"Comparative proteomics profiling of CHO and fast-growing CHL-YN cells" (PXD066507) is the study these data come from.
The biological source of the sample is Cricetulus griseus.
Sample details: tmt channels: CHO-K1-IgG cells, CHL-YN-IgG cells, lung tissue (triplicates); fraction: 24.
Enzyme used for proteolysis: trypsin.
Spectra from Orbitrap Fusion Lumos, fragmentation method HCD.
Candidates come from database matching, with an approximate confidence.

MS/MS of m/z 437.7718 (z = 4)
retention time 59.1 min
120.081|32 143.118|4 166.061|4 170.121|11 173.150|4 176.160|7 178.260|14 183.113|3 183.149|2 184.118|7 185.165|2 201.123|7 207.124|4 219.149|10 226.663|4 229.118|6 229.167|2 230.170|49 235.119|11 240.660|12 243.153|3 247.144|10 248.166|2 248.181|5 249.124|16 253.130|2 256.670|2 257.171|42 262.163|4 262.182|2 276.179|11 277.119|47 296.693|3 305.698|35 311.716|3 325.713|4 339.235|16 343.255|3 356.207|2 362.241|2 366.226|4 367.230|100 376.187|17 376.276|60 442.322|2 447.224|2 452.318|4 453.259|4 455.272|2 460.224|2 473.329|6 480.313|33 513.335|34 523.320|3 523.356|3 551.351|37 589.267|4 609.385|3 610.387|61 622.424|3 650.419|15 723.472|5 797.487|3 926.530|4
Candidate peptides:
- [+229.1629]-HLAVFEVLPHK[+229.1629], probability 99%
Molecular formula: C78[13C]8H136N18[15N]2O18 | Error: +1.7 ppm | Matched intensity: 86% | Backbone bonds with an ion: 10 of 10 | Neutral mass: 1747.058 Da
Peaks accounted for:
376.28 y1
513.34 y2
257.17 y2++
610.39 y3
305.70 y3++
723.47 y4
362.24 y4++
367.23 b1
184.12 b1++
480.31 b2
240.66 b2++
551.35 b3
276.18 b3++
650.42 b4
325.71 b4++
797.49 b5
926.53 b6
339.24 a1
452.32 a2
523.36 a3
622.42 a4
201.12 internal EV-CO
207.12 internal PH-CO
219.15 internal VF-CO
229.12 internal EV
235.12 internal PH
247.14 internal VF
249.12 internal FE-CO
277.12 internal FE
376.19 internal VFE
447.22 internal AVFE
120.08 Imm-F
230.17 intact tag